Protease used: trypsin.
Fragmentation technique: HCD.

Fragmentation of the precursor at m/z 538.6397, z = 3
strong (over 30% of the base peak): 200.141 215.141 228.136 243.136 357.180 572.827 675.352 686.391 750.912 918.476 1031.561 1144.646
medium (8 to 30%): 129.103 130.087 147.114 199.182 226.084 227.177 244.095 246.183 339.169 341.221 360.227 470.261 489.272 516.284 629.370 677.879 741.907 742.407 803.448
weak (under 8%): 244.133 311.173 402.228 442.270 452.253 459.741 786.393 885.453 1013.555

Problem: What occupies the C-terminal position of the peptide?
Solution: Lysine, symbol K.

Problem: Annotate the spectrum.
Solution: 147.114: y1 +K, 246.183: y2 +V, 360.227: y3 +N, 489.272: y4 +E, 675.352: y5 +W, 803.448: y6 +K, 402.228: y6++, 918.476: y7 +D, 459.741: y7++, 1031.561: y8 +L, 516.284: y8++, 1144.646: y9 +L, 572.827: y9++, 629.370: y10++ +L, 686.391: y11++ +N, 750.912: y12++ +E, 243.136: b2 +LE, 357.180: b3 +N, 470.261: b4 +L, 129.103: y1-H2O, 130.087: y1-NH3, 1013.555: y8-H2O, 677.879: y11-NH3++, 741.907: y12-H2O++, 339.169: b3-H2O, 452.253: b4-H2O, 215.141: a2, 442.270: a4, 199.182: int(LL-CO), 200.141: int(NL-CO), 226.084: int(EN-H2O), 227.177: int(LL), 228.136: int(NL), 244.095: int(EN), 244.133: int(DK), 341.221: int(NLL), 742.407: y12-H2O++ iso1

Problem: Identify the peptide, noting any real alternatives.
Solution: LENLLLDKWENVK (confidence 99%)

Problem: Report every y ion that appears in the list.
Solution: y1, y2, y3, y4, y5, y6, y7, y8, y9, y10, y11 and y12.

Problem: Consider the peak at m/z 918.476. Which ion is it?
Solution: The peak at m/z 918.476 is assigned to y7, which represents the last 7 residues (DKWENVK), charge 1+.

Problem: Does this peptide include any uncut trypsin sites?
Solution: 1 in total, after K8.